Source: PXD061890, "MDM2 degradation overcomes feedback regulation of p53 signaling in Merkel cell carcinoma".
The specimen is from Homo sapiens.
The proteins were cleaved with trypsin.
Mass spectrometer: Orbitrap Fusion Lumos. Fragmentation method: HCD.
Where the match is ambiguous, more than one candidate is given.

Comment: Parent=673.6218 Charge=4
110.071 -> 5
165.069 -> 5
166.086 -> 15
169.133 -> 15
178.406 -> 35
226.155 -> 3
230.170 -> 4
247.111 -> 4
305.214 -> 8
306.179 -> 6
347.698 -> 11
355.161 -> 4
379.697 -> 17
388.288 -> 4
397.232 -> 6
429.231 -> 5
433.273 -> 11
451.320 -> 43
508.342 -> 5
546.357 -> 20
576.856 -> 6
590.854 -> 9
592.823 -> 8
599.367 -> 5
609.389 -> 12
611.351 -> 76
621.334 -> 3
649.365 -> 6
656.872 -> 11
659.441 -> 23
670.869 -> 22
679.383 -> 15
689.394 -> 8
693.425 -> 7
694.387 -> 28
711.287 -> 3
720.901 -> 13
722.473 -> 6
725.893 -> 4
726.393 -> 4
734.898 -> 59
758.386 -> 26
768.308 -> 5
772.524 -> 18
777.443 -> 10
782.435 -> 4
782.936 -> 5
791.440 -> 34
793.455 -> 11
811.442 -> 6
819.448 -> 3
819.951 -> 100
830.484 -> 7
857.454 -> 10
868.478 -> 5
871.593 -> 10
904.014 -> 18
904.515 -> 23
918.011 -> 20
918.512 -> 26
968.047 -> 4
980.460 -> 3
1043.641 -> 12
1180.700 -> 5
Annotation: y1 +K(+304.21) at 451.320 | y2 +C(+57.02) at 611.351 | y2^2+ at 306.179 | y3 +M(+15.99) at 758.386 | y3^2+ at 379.697 | y4 +V at 857.454 | y4^2+ at 429.231 | b1 +(+304.21)-Q at 433.273 | b2 +L at 546.357 | b3 +I at 659.441 | b4 +L at 772.524 | b5 +V at 871.593 | b7 +GD at 1043.641 | b8 +H at 1180.700 | b8^2+ at 590.854 | b9^2+ +C(+57.02) at 670.869 | b10^2+ +Q at 734.898 | b11^2+ +L at 791.440 | b12^2+ +G at 819.951 | b13^2+ +P at 868.478 | b14^2+ +V at 918.011 | y3-64 at 694.387 | y3-64^2+ at 347.698 | y4-64 at 793.455 | y4-64^2+ at 397.232 | b10-18^2+ at 725.893 | b11-18^2+ at 782.435 | b12-17^2+ at 811.442 | VM(+15.99) internal at 247.111 | imm(H) at 110.071 | cleaved tag at 305.214 | b10-18^2+ M+1 at 726.393 | b11-18^2+ M+1 at 782.936 | b14^2+ M+1 at 918.512
What it could be:
1. (+304.21)-QLILVGDHC(+57.02)QLGPVVM(+15.99)C(+57.02)K(+304.21), 99%
Formula: C105[13C]14H201N27[15N]4O32S3
Precursor error: +0.5 ppm
Cleavages seen: 16 of 17
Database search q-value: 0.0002
Protein: Regulator of nonsense transcripts 1 (UPF1, Q92900)
Location: 667-684
Precursor neutral mass: 2690.458 Da